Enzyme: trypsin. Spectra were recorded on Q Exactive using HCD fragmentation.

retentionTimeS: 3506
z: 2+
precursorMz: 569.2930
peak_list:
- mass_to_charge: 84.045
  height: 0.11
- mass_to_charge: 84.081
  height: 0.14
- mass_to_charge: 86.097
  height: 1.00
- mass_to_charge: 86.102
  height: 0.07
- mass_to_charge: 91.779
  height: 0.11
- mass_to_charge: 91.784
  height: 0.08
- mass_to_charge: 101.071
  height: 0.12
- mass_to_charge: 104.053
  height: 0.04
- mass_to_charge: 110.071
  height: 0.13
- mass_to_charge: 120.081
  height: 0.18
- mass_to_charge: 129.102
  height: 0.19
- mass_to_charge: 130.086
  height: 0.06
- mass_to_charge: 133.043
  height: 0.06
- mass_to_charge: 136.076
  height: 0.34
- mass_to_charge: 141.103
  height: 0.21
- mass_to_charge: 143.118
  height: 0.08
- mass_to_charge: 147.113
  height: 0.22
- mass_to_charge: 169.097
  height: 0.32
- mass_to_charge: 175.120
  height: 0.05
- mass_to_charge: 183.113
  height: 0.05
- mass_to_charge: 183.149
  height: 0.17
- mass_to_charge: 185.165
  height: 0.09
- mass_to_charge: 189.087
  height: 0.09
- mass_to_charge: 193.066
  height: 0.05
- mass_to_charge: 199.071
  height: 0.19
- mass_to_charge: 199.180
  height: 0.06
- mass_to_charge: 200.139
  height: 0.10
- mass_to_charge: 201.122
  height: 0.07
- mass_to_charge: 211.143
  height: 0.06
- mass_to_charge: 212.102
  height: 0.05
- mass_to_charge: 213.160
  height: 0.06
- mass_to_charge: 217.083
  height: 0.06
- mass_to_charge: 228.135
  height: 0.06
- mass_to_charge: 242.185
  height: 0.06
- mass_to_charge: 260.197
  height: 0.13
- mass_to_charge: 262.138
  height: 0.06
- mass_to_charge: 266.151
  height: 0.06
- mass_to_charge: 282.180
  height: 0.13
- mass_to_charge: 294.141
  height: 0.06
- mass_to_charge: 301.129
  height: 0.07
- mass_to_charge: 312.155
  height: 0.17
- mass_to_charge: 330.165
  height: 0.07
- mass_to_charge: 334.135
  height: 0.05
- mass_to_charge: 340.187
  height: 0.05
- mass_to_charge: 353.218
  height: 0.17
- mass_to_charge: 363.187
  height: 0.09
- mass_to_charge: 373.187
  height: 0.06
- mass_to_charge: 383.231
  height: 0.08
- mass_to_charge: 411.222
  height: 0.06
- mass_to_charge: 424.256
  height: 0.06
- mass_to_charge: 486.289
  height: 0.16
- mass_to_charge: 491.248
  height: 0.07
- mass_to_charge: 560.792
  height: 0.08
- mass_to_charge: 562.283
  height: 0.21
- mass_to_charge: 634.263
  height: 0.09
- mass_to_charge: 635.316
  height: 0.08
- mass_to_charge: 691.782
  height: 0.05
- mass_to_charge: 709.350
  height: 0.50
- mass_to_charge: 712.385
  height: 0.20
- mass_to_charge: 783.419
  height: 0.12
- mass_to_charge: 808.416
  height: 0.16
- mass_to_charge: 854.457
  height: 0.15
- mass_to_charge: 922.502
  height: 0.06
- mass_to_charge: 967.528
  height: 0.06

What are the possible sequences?
ESLVFAQTDK
ID confidence: 99%

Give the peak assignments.
84.045,Imm-E-18
84.081,Imm-K-17
86.097,Imm-L/I
101.071,Imm-Q
120.081,Imm-F
129.102,y1-18
130.086,y1-17
147.113,y1
189.087,a2
199.071,b2-18
217.083,b2
262.138,y2
312.155,b3-18
330.165,b3
363.187,y3
411.222,b4-18
491.248,y4
562.283,y5
709.350,y6
808.416,y7

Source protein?
Alpha-2-macroglobulin-P (A2m, Q6GQT1), residues 132 to 141.